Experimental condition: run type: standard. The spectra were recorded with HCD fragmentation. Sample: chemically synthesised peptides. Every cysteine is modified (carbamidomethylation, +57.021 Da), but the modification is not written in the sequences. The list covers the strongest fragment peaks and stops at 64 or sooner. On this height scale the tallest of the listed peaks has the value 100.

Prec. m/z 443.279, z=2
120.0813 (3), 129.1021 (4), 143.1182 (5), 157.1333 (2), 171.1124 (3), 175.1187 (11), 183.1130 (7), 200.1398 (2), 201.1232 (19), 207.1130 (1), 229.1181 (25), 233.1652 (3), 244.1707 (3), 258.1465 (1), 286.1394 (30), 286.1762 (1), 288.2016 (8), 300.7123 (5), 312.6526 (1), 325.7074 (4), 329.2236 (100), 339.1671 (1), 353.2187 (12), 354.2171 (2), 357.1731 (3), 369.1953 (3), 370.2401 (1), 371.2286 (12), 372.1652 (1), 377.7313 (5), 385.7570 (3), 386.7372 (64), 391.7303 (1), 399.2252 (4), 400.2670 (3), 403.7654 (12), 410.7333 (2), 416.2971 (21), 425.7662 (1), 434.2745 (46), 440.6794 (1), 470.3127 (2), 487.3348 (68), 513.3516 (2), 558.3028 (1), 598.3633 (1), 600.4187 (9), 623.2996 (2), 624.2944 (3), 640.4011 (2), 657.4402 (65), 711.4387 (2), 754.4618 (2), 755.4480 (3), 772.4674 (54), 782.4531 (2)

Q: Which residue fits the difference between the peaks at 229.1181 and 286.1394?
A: The spacing comes out at 57.0213. That corresponds to glycine (G), residue mass 57.0215.

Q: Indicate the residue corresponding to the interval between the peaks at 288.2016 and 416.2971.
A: Between the peaks lies a gap of 128.0955, matching lysine (K), for which the residue mass is 128.0950.

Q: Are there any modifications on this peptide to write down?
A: No, none to report.

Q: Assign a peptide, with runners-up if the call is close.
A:
1. LDGLAKIR | very high, 99%

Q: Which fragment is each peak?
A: y1 +R at 175.1187 | y2 +I at 288.2016 | y3 +K at 416.2971 | y4 +A at 487.3348 | y4++ at 244.1707 | y5 +L at 600.4187 | y5++ at 300.7123 | y6 +G at 657.4402 | y6++ at 329.2236 | y7 +D at 772.4674 | y7++ at 386.7372 | b2 +LD at 229.1181 | b3 +G at 286.1394 | b4 +L at 399.2252 | b7 +AKI at 711.4387 | y4-NH3 at 470.3127 | y7-H2O at 754.4618 | y7-H2O++ at 377.7313 | a2 at 201.1232 | a3 at 258.1465 | a4 at 371.2286 | precursor-H2O++ at 434.2745 | int GL-CO at 143.1182 | int GL at 171.1124 | int AK at 200.1398

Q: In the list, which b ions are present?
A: b2, b3, b4 and b7.

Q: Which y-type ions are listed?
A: y1, y2, y3, y4, y5, y6 and y7.

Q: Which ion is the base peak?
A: That's y6++ at m/z 329.2236, in other words the last 6 residues (GLAKIR), charge 2+.